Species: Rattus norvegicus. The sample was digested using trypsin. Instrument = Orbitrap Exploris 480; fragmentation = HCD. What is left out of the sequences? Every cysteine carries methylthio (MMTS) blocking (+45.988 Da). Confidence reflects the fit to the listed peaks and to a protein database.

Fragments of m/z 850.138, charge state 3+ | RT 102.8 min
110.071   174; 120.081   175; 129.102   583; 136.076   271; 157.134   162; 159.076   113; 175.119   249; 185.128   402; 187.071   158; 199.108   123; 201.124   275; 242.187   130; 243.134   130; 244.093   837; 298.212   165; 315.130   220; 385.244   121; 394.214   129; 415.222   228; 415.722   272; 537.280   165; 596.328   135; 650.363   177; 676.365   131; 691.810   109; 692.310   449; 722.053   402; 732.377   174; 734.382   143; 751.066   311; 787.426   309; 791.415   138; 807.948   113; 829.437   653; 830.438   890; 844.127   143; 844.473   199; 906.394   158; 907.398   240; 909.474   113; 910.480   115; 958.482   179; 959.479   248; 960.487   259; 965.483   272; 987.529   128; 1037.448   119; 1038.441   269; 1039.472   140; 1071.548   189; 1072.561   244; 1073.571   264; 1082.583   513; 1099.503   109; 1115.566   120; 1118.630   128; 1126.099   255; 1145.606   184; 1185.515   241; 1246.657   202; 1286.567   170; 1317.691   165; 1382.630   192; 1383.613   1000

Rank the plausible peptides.
LALSPDTHVLALATGTSIHLFNTR
Probability: 99%

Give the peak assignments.
175.119  y1 +R
537.280  y4 +FNT
650.363  y5 +L
787.426  y6 +H
394.214  y6(2+)
987.529  y8 +SI
1145.606  y10 +GT
1246.657  y11 +T
1317.691  y12 +A
807.948  y15(2+) +LAL
1082.583  y20(2+)
1126.099  y21(2+) +S
751.066  y21(3+)
185.128  b2 +LA
298.212  b3 +L
385.244  b4 +S
1118.630  b11
1071.548  y9-17
1073.571  y20-18(2+)
157.134  a2
844.127  p-18(3+)
110.071  immonium H
120.081  immonium F